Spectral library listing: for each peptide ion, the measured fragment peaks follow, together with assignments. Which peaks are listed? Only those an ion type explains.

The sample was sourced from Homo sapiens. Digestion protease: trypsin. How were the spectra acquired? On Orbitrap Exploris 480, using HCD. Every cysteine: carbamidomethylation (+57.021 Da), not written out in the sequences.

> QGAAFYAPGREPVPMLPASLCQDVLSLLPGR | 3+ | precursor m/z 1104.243
120.08 384 [immonium F]; 136.08 153 [immonium Y]; 175.12 234 [y1+]; 186.09 109 [b2+]; 200.10 91 [int GAA];
201.11 111 [int PM-CO]; 201.12 104 [int SL]; 226.12 102 [int APG]; 229.10 273 [int PM]; 257.12 182 [b3+];
311.14 132 [b4-NH3+]; 328.16 156 [b4+]; 329.19 807 [y3+]; 342.18 153 [int PML]; 369.21 91 [int LPAS];
442.28 318 [y4+]; 458.20 181 [b5-NH3+]; 555.36 104 [y5+]; 621.27 100 [b6-NH3+]; 642.39 153 [y6+];
755.48 201 [y7+]; 813.44 219 [y15++]; 813.94 314 [y15++ isotope]; 854.55 150 [y8+]; 969.57 146 [y9+];
1097.63 182 [y10+]; 1257.66 324 [y11+]; 1301.69 211 [y24++]; 1316.68 250 [a13+]; 1327.65 142 [b13-NH3+];
1328.64 206 [b13-NH3+ isotope]; 1337.22 160 [y25++]; 1344.68 383 [b13+]; 1345.67 572 [b13+ isotope]; 1457.77 188 [y13+];
1458.78 208 [y13+ isotope]; 1625.87 789 [y15+]; 1626.87 1000 [y15+ isotope]; 1685.84 207 [b16+]; 1686.86 322 [b16+ isotope]
Assignment confidence: confident, 99%

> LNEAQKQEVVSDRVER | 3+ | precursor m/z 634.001
175.12 462 [y1+]; 200.14 93 [a2+]; 211.11 147 [b2-NH3+]; 216.10 75 [int NE-CO]; 228.13 406 [b2+];
244.09 150 [int NE]; 280.17 156 [y4++]; 315.13 95 [int NEA]; 340.15 74 [b3-NH3+]; 357.18 195 [b3+];
381.20 73 [y6++]; 480.27 169 [y8++]; 515.28 80 [y13+++]; 515.61 92 [y13+++ isotope]; 544.79 141 [y9++];
558.29 178 [y14+++]; 596.31 668 [y15+++]; 600.30 163 [y10-NH3++]; 608.82 382 [y10++]; 628.33 324 [parent-NH3+++];
664.35 78 [y11-NH3++]; 672.87 540 [y11++]; 727.89 104 [y12-H2O++]; 728.39 189 [y12-NH3++]; 736.90 600 [y12++];
744.37 86 [y6-NH3+]; 772.41 1000 [y13++]; 827.93 153 [y14-H2O++]; 828.43 195 [y14-NH3++]; 836.94 821 [y14++];
843.43 66 [y7-NH3+]; 863.44 67 [b15++]; 885.45 212 [y15-NH3++]; 893.96 427 [y15++]
Assignment confidence: confident, 99%

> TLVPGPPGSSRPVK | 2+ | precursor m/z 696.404
127.09 46 [int PG-CO]; 129.10 66 [y1-H2O+]; 130.09 23 [y1-NH3+]; 147.11 58 [y1+]; 155.08 136 [int PG];
187.14 257 [a2+]; 215.14 557 [b2+]; 252.13 43 [int PGP]; 254.15 53 [int VPG]; 314.21 69 [b3+];
343.23 20 [y3+]; 414.24 68 [y8++]; 453.76 19 [y9-H2O++]; 462.77 736 [y9++]; 491.28 176 [y10++];
530.80 18 [y11-H2O++]; 539.80 1000 [y11++]; 589.34 145 [y12++]; 730.42 41 [y7+]; 827.47 321 [y8+];
924.53 116 [y9+]; 981.55 186 [y10+]; 1061.58 25 [y11-NH3+]; 1078.60 899 [y11+]; 1177.68 31 [y12+]
Assignment confidence: confident, 99%

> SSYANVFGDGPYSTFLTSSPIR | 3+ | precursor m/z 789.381
120.08 875 [immonium F]; 136.08 538 [immonium Y]; 175.12 548 [y1+]; 228.13 296 [y4-NH3++]; 320.12 180 [b3-H2O+];
385.26 142 [y3+]; 472.29 283 [y4+]; 559.32 467 [y5+]; 605.25 128 [b6-NH3+]; 622.28 226 [b6+];
660.37 1000 [y6+]; 773.45 607 [y7+]; 920.52 405 [y8+]; 1021.57 229 [y9+]; 1108.60 269 [y10+];
1425.75 116 [y13+]; 1426.75 125 [y13+ isotope]
Assignment confidence: confident, 99%

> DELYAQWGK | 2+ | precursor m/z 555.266
129.10 876 [y1-H2O+]; 130.09 199 [y1-NH3+]; 136.08 1000 [immonium Y]; 147.11 337 [y1+]; 159.09 330 [immonium W];
217.08 454 [a2+]; 245.08 534 [b2+]; 589.31 248 [y5+]; 752.38 254 [y6+]
Assignment confidence: confident, 98%